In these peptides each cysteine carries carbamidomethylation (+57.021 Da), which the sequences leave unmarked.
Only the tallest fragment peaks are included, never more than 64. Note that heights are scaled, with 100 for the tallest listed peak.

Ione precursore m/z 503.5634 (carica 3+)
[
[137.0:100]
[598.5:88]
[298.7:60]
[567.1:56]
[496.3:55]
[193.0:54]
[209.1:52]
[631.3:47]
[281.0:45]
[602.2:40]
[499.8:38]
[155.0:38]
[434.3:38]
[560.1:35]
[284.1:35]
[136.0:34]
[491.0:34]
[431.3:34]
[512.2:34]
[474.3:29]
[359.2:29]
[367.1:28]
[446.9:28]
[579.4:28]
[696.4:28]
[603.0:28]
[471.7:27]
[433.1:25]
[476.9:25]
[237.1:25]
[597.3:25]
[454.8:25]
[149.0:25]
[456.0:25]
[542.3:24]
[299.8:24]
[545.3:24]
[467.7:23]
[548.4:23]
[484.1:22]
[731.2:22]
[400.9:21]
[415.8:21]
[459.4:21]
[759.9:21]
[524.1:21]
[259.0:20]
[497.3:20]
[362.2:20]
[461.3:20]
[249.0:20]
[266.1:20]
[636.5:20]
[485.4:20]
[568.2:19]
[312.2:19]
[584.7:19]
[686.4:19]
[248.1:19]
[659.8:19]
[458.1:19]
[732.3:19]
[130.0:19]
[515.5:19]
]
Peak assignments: y(1)-18 = 137.0, y(5) = 631.3, y(1) = 155.0, y(4) = 560.1, y(2) = 284.1, y(3) = 431.3, b(5)-18 = 545.3, b(2) = 259.0, y(2)-18 = 266.1
Plausible peptides:
1) EEK(+8)PAGEEAEM(ox)EK(+8) (prob. 99%)
Precursor mass error: +0.0 ppm | Share of listed intensity explained: 18% | Protein match: CapZ-interacting protein (RCSD1, Q6JBY9) | Position in protein: 301-313 | Taxon: Homo sapiens | Observed mass: 1507.668 Da | Residues the ladder does not order: K3-E8

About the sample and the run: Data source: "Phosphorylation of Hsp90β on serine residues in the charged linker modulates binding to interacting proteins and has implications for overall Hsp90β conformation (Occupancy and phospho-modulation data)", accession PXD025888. Biological source: Homo sapiens. The measurements were made on Orbitrap Fusion. Expect fragment mass errors of up to 0.5 m/z.